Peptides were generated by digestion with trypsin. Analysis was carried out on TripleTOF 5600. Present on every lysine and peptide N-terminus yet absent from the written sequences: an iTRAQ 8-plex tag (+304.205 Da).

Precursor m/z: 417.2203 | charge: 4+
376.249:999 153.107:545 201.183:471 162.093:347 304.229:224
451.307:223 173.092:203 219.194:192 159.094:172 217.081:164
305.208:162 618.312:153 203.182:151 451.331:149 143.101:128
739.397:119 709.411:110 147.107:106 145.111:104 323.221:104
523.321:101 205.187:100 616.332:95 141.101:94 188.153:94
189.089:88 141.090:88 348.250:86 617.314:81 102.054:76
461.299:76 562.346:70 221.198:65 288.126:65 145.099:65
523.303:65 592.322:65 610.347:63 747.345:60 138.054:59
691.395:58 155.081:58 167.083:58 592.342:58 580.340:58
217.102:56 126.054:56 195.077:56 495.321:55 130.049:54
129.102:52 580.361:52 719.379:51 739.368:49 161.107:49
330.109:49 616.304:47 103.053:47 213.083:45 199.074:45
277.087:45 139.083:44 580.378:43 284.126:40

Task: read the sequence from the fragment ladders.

The neutral mass calculated from the precursor m/z 417.2203 and charge 4+ is 1664.852 Da.

y series read C-terminus first; origin at water plus a proton (19.018):
y1 451.307: +432.289 = K(+304.21)
y2 580.361: +129.054 = E
y3 709.411: +129.050 = E
Mass difference, last y ion to MH+: 956.45 = residues not identified by this step

b-ion ladder, read starting at the N-terminus, from a single proton (1.007):
b1 376.249: +375.242 = A with the terminal +304.21
b2 523.321: +147.072 = F
b3 610.347: +87.026 = S
b4 739.397: +129.050 = E

Across the two ladders, b 739.397 to the complement of y 709.411: 218.06 = a gap, perhaps A + M(+15.99), or M + S

Result: AFSE(218.06 Da)EEK, incomplete where a mass is shown.

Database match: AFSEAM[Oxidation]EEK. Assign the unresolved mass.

218.06: AM[Oxidation], 218.073 by calculation
Peptide mass: 1664.854 Da (calculated).

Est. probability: 0.99
Fragment assignments:
- b1, 376.249
- y1, 451.307
- intact tag, 305.208
- b4, 739.397
- y3, 709.411
- b2, 523.321
- a1, 348.250
- imm(E), 102.054
- y2-18, 562.346
- b3, 610.347
- y3-18, 691.395
- b3-18, 592.342
- a2, 495.321
- y2, 580.361